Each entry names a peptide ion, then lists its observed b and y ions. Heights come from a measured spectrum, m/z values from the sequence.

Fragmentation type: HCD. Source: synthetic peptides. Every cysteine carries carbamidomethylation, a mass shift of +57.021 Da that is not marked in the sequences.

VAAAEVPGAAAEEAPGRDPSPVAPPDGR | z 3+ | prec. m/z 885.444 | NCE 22
171.113 6 b2+
175.119 1 y1+
232.140 3 y2+
242.150 8 b3+
313.187 6 b4+
404.719 1 y8++
442.230 25 b5+
496.762 1 y10++
541.298 34 b6+
612.310 1 y6+
638.351 1 b7+
695.372 1 b8+
709.363 3 y14++
744.881 1 y15++
766.409 1 b9+
808.431 1 y8+
809.403 1 y16++
831.908 1 b18++
837.446 1 b10+
873.924 1 y17++
908.484 1 b11+
909.442 3 y18++
923.950 1 b20++
944.961 3 y19++
980.480 1 y20++
992.516 3 y10+
1008.990 3 y21++
1037.526 1 b12+
1057.517 100 y22++
1057.529 100 b23++
1107.051 10 y23++
1107.543 12 y11+
1171.572 8 y24++
1207.091 4 y25++
1237.606 1 b14+
1242.609 3 y26++
1278.128 1 y27++

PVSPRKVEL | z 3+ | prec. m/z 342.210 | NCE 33
132.102 97 y1+
197.128 100 b2+
269.161 33 b5++
284.160 18 b3+
333.208 6 b6++
371.235 24 y6++
382.742 15 b7++
414.751 55 y7++
447.264 12 b8++
464.285 24 y8++
644.409 5 y5+
665.409 19 b6+
741.462 98 y6+
828.494 61 y7+

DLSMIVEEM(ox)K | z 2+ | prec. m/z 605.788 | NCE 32
147.113 17 y1+
229.118 81 b2+
294.148 30 y2+
316.150 58 b3+
382.697 6 y6++
423.191 21 y3+
447.191 15 b4+
491.733 3 y8++
552.233 48 y4+
560.275 9 b5+
651.302 100 y5+
764.386 81 y6+
895.426 33 y7+
982.458 81 y8+

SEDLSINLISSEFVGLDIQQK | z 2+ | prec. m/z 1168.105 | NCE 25
147.113 4 y1+
275.171 7 y2+
332.109 15 b3+
403.230 14 y3+
445.193 9 b4+
516.314 15 y4+
532.225 13 b5+
631.341 27 y5+
632.333 7 y11++
645.309 6 b6+
744.425 3 y6+
759.352 10 b7+
801.446 75 y7+
872.436 34 b8+
900.515 25 y8+
985.520 14 b9+
1047.583 22 y9+
1072.552 3 b10+
1159.584 36 b11+
1176.626 18 y10+
1263.658 24 y11+
1350.690 100 y12+
1435.695 2 b13+
1463.774 47 y13+
1534.764 7 b14+
1576.858 13 y14+
1690.901 28 y15+
1803.985 3 y16+
1891.017 3 y17+

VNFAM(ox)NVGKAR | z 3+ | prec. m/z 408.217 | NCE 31
175.119 15 y1+
214.119 39 b2+
216.140 1 y4++
246.156 17 y2+
265.674 1 y5++
322.696 8 y6++
374.251 7 y3+
396.213 34 y7++
431.272 100 y4+
431.732 57 y8++
432.224 17 b4+
505.266 50 y9++
562.287 28 y10++
579.260 2 b5+
644.384 62 y6+
693.302 1 b6+
791.419 25 y7+
862.456 26 y8+

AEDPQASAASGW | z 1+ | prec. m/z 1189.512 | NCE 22
349.151 1 y3+
491.225 2 y5+
541.225 7 b5+
578.257 11 y6+
612.262 39 b6+
649.294 14 y7+
699.294 35 b7+
770.332 62 b8+
777.353 2 y8+
841.369 100 b9+
874.405 53 y9+
928.401 72 b10+
985.422 38 b11+
989.432 18 y10+

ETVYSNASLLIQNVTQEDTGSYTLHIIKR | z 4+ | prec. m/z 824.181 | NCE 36
175.119 100 y1+
231.098 28 b2+
303.214 33 y2+
330.166 16 b3+
333.724 6 y5++
416.298 55 y3+
440.790 6 y7++
522.322 6 y8++
529.382 47 y4+
565.838 8 y9++
594.348 16 y10++
644.872 28 y11++
666.441 79 y5+
702.386 15 y12++
765.341 11 b7+
766.907 20 y13++
779.525 30 y6+
830.936 12 y14++
852.373 9 b8+
880.573 36 y7+
930.994 8 y16++
965.457 9 b9+
988.016 11 y17++
1052.045 9 y18++
1108.587 10 y19++
1130.668 15 y9+
1187.690 49 y10+
1288.737 39 y11+
1403.764 27 y12+
1532.796 27 b14+
1532.807 27 y13+
1660.865 7 y14+
1761.902 12 b16+

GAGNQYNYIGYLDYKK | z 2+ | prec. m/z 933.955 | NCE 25
147.113 8 y1+
275.208 10 y2+
300.130 10 b4+
428.189 11 b5+
438.271 45 y3+
553.298 30 y4+
591.252 17 b6+
666.382 29 y5+
829.445 7 y6+
841.415 26 y13++
868.358 9 b8+
869.925 60 y14++
886.467 100 y7+
981.442 30 b9+
999.551 52 y8+
1162.614 27 y9+
1201.527 8 b11+
1276.657 49 y10+
1429.638 10 b13+
1439.721 39 y11+